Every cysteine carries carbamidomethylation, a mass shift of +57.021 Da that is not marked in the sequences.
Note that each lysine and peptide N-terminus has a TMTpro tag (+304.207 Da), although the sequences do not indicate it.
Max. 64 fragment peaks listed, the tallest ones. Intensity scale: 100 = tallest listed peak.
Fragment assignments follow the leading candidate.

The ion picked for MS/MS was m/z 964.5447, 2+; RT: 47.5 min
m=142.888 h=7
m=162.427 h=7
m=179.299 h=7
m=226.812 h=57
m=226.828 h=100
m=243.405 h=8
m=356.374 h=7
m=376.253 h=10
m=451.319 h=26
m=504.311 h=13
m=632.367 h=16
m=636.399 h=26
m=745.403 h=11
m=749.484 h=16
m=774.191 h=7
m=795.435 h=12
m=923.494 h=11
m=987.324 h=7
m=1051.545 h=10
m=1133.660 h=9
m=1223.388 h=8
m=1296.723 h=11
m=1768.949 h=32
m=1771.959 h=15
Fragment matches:
- 451.319: y1 +K
- 636.399: y3 +GQ
- 749.484: y4 +L
- 1133.660: y7 +QQQ
- 1296.723: y8 +Y
- 376.253: b1 +A
- 504.311: b2 +Q
- 632.367: b3 +Q
- 795.435: b4 +Y
- 923.494: b5 +Q
- 1051.545: b6 +Q
Possible peptides: {"AQQYQQQLGQK": "99%"}
Modifications: only the fixed ones | Precursor error: -1.2 ppm | Explained intensity: 37% | Backbone bonds with an ion: 9 of 10 | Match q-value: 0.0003 | Residues whose order the peaks leave open: G9-Q10

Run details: Digestion enzyme: trypsin. MS/MS acquired on Orbitrap Fusion Lumos.